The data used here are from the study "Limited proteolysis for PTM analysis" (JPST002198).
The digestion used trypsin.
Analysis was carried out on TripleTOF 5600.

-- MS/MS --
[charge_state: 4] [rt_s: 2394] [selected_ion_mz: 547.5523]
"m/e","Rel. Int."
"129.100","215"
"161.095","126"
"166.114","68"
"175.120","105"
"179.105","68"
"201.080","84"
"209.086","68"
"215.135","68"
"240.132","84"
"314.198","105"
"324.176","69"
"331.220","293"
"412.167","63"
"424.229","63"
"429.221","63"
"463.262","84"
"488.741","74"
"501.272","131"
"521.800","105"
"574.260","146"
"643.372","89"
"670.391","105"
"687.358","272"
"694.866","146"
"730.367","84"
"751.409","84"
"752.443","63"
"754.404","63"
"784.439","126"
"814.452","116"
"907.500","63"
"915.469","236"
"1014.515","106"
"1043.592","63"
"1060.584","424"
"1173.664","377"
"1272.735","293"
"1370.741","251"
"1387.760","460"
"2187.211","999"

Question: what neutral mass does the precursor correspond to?
The expression (m/z − 1.00728) × 4 evaluates to 2186.180 Da.

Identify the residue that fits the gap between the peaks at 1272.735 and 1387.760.
The two peaks differ by 115.025; this matches aspartate (D), residue mass 115.027.

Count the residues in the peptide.
19 residues.

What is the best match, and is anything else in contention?
1. MNKAELIDVLTQKLGSDRR (99%)

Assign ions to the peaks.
{"y2++": 166.114, "y1+": 175.120, "y2-NH3+": 314.198, "y2+": 331.220, "y3-NH3+": 429.221, "y12+++": 463.262, "y9-H2O++": 521.800, "b5+": 574.260, "b6+": 687.358, "y7-NH3+": 814.452, "y16++": 907.500, "b8+": 915.469, "b9+": 1014.515, "y9+": 1060.584, "y10+": 1173.664, "y11+": 1272.735, "y12-NH3+": 1370.741, "y12+": 1387.760}